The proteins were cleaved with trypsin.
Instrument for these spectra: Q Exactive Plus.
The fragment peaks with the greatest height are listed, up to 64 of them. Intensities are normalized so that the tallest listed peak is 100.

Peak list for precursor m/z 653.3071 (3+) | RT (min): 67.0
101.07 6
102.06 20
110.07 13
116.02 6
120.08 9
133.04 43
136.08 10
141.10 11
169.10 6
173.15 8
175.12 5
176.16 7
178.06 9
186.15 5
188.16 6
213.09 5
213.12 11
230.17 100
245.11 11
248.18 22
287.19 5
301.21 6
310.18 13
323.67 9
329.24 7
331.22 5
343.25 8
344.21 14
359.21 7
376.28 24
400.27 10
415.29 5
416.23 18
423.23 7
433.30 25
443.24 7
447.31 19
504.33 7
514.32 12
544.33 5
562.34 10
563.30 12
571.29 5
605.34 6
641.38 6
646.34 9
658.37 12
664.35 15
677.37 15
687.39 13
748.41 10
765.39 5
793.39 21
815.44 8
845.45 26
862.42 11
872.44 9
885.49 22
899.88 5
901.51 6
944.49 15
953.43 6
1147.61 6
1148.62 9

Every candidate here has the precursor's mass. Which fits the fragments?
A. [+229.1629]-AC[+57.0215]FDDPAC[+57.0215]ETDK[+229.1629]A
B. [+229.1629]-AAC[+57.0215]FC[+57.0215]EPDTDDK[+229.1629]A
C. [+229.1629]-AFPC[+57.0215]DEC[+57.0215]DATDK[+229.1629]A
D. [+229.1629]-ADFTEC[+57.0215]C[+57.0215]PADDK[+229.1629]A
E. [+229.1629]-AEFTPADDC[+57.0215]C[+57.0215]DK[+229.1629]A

[+229.1629]-ADFTEC[+57.0215]C[+57.0215]PADDK[+229.1629]A, candidate D. The matched b and y ions number 3 for A, 4 for B, 3 for C, 12 for D and 3 for E.

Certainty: almost certain
Fragment matches:
ion	m/z
y2 +K[+229.1629]A	447.31
y3 +D	562.34
y4 +D	677.37
y5 +A	748.41
y6 +P	845.45
y6^2	423.23
b1 +[+229.1629]-A	301.21
b2 +D	416.23
b3 +F	563.30
b4 +T	664.35
b5 +E	793.39
b6 +C[+57.0215]	953.43
y3-18	544.33
b4-18	646.34
a5	765.39
imm E	102.06
imm F	120.08
imm C(cam)	133.04
whole tag	230.17